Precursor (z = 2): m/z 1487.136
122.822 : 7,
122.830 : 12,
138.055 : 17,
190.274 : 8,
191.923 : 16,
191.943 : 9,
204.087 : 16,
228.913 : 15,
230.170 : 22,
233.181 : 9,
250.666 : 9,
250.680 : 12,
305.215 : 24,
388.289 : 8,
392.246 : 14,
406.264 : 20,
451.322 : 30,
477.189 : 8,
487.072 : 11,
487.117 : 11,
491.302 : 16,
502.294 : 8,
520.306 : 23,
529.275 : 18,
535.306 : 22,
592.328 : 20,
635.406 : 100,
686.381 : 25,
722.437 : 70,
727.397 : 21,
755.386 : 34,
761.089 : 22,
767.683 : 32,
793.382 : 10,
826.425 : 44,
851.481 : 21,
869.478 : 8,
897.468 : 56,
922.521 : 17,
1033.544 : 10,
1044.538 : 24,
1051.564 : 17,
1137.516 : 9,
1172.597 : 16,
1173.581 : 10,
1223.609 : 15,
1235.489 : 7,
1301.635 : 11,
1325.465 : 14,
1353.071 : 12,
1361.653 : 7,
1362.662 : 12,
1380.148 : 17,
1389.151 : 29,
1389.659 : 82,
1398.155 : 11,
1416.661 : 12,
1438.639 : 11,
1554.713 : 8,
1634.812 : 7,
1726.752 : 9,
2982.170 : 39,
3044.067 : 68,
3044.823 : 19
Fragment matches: y1 +K(+304.21) at 451.322 | y3 +PS at 635.406 | y4 +S at 722.437 | y5 +E at 851.481 | y6 +A at 922.521 | y7 +E at 1051.564 | y9 +GD at 1223.609 | b1 +(+304.21)-T at 406.264 | b2 +E at 535.306 | b3 +G at 592.328 | b4 +Y at 755.386 | b5 +A at 826.425 | b6 +A at 897.468 | b7 +F at 1044.538 | b8 +Q at 1172.597 | b9 +E at 1301.635 | b10 +D at 1416.661 | y7-H2O at 1033.544 | a4 at 727.397 | tag ion at 305.215
Top hit: (+304.21)-TEGYAAFQEDS(+79.97)S(+79.97)GDEAESPSK(+304.21) (firm, 99%)
Molecular formula: C107[13C]14H185N25[15N]4O53P2
Explained intensity: 44%
Backbone bonds with an ion: 17 of 20
Protein: RalA-binding protein 1 (Ralbp1, Q62172)
Measured neutral mass: 2972.257 Da
Order taken from the database: G13-D14, P19-S20

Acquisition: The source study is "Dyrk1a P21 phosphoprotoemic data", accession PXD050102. The sample under study is from Mus musculus. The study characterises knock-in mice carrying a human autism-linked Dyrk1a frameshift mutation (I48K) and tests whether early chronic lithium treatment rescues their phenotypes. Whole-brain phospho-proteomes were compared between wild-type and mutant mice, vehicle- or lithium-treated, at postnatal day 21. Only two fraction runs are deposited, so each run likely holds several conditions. Digestion was done with trypsin. Instrument and fragmentation method: Orbitrap Fusion, HCD.